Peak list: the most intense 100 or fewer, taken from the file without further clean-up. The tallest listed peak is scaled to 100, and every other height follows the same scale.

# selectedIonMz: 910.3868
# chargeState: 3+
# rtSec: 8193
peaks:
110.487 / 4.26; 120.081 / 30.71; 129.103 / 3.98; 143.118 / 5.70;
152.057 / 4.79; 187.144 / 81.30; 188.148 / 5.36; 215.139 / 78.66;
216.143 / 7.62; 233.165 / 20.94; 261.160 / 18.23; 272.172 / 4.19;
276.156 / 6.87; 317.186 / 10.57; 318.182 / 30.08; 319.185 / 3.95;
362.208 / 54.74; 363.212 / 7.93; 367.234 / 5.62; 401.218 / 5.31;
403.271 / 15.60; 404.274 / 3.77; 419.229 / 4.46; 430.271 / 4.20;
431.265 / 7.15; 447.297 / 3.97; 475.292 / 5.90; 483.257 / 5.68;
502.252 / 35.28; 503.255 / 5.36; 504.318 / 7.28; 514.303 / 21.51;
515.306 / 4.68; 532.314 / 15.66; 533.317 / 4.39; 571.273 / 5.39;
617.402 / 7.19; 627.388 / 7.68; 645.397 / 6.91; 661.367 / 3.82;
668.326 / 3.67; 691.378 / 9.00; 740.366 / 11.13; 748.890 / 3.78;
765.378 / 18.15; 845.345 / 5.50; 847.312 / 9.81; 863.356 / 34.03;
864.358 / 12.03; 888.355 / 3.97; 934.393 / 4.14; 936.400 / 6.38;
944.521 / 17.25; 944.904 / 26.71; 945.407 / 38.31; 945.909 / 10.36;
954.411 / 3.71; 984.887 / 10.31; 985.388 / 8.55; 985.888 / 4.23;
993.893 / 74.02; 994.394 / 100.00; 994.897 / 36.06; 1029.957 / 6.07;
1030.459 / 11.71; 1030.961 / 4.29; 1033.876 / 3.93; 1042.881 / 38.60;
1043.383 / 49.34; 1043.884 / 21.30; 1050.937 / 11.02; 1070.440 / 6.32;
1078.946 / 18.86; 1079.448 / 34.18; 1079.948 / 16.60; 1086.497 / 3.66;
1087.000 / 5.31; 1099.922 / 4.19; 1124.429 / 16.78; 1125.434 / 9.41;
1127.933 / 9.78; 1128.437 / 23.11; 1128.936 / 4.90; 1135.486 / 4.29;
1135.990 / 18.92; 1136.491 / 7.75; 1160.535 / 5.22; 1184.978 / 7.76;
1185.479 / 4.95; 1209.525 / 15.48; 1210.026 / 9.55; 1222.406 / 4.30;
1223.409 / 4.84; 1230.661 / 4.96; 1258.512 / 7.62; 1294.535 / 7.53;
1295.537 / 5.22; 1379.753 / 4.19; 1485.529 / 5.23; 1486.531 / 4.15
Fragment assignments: 994.394 (y17-H3PO4++ 13C); 187.144 (a2+); 215.139 (b2+); 993.893 (y17-H3PO4++); 362.208 (b3+); 1043.383 (y17++ 13C); 1042.881 (y17++); 994.897 (y17-H3PO4++ 13C2); 502.252 (y4+); 1079.448 (y19-H3PO4++ 13C); 863.356 (y7+); 120.081 (imm(F)); 318.182 (int FLG); 1128.437 (y19++ 13C); 514.303 (b5-H2O+); 1043.884 (y17++ 13C2); 233.165 (int LF-CO); 1078.946 (y19-H3PO4++); 261.160 (int LF); 765.378 (y7-H3PO4+); 1079.948 (y19-H3PO4++ 13C2); 532.314 (b5+); 864.358 (y7+ 13C); 1127.933 (y19++); 363.212 (b3+ 13C); 627.388 (b6-H2O+); 216.143 (b2+ 13C); 504.318 (a5+); 617.402 (a6+); 431.265 (int LFLG); 645.397 (b6+); 276.156 (y2+); 475.292 (b4+); 845.345 (y7-H2O+); 571.273 (y5-H3PO4+); 188.148 (a2+ 13C); 503.255 (y4+ 13C); 1128.936 (y19++ 13C2); 515.306 (b5-H2O+ 13C); 533.317 (b5+ 13C); 1135.486 (y20-H3PO4++); 934.393 (y8+); 129.103 (y1-H2O+); 447.297 (a4+); 319.185 (int FLG 13C); 1033.876 (y17-H2O++); 668.326 (y6-H3PO4+)
Putative IDs: {"TLFLGIPDENFEDHS(+79.97)APPS(+79.97)PEEK": 0.99}
Modified residues: phosphorylation on S15 and phosphorylation on S19
Taxon: Homo sapiens
Neutral mass: 2728.139 Da
Order not shown by the fragments: T1-L2, P7-S15, P17-S19, P20-E21, E22-K23

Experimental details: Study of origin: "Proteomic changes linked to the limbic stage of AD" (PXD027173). Material from Homo sapiens was analysed. Protein digestion was performed with trypsin. Measured on Q Exactive HF (HCD).